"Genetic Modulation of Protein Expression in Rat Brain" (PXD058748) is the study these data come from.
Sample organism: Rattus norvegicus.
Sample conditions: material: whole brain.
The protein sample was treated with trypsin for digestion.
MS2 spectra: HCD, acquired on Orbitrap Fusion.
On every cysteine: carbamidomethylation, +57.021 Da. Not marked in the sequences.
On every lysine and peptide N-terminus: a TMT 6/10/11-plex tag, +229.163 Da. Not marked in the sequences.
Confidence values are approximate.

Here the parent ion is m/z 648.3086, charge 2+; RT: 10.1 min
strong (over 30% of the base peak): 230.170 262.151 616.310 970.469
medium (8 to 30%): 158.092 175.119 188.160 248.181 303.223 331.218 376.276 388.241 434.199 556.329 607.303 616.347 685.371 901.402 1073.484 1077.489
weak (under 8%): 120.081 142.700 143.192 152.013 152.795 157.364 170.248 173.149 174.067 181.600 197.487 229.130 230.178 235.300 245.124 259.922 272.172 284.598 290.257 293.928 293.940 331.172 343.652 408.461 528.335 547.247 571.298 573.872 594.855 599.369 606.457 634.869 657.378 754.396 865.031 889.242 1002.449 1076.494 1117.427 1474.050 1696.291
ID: TGPAESM[Oxidation]DSR
Confidence in the match: 99%
Mods: oxidation on M7
Monoisotopic mass: 1294.6026 Da
Precursor mass error: +0.0 ppm
Share of listed intensity explained: 59%
Backbone bonds with an ion: 6 of 9
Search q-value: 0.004
Matched peaks:
p-CH4SO^2	616.310
y2	262.151
tag ion	230.170
b8-CH4SO	970.469
y1	175.119
b5	685.371
a1	303.223
y9-CH4SO	901.402
b1	331.218
b4	556.329
b2	388.241
y1-NH3	158.092
y2-NH3	245.124
a5	657.378
b6-H2O	754.396
y5-CH4SO	547.247
a4	528.335